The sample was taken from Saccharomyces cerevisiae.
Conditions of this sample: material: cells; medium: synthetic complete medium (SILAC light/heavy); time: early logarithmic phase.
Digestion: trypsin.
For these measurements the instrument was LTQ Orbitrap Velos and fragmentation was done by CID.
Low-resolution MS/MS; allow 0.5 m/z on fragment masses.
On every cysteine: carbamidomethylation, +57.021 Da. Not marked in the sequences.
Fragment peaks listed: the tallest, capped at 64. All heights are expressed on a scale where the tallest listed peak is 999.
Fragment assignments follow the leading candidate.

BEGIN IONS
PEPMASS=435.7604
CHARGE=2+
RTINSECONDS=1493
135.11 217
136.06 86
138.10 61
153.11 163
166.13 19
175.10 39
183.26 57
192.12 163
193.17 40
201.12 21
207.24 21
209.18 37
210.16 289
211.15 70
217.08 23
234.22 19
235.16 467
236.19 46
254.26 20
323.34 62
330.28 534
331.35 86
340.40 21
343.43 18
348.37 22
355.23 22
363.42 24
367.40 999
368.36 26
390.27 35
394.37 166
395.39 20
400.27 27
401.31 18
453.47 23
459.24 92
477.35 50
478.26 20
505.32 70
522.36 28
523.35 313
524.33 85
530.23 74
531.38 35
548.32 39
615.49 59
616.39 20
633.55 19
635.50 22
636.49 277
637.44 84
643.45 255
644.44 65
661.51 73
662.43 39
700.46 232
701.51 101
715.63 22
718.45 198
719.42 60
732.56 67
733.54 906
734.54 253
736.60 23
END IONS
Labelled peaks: 153.11: y1; 210.16: y2; 323.34: y3; 394.37: y4; 523.35: y5; 636.49: y6; 733.54: y7; 367.40: y7^2; 235.16: b2; 348.37: b3; 477.35: b4; 548.32: b5; 661.51: b6; 718.45: b7; 135.11: y1-H2O; 192.12: y2-H2O; 505.32: y5-H2O; 217.08: b2-H2O; 330.28: b3-H2O; 459.24: b4-H2O; 530.23: b5-H2O; 643.45: b6-H2O; 700.46: b7-H2O; 207.24: a2; 395.39: y4 13C; 478.26: b4 13C; 524.33: y5 13C; 531.38: b5-H2O 13C; 637.44: y6 13C; 644.44: b6-H2O 13C; 662.43: b6 13C; 701.51: b7-H2O 13C; 719.42: b7 13C; 734.54: y7 13C
Rank 1: HPLEALGK[Label:13C(6)]
P(correct): 0.99
Not ruled out: nothing close
Mods: a heavy SILAC label on K8 | Calculated mass: 869.5066 Da | Precursor mass error: -0.4 ppm | Explained intensity: 86% | From protein: Elongation factor 1-gamma 2 (TEF4, P36008) | Residues: 253-260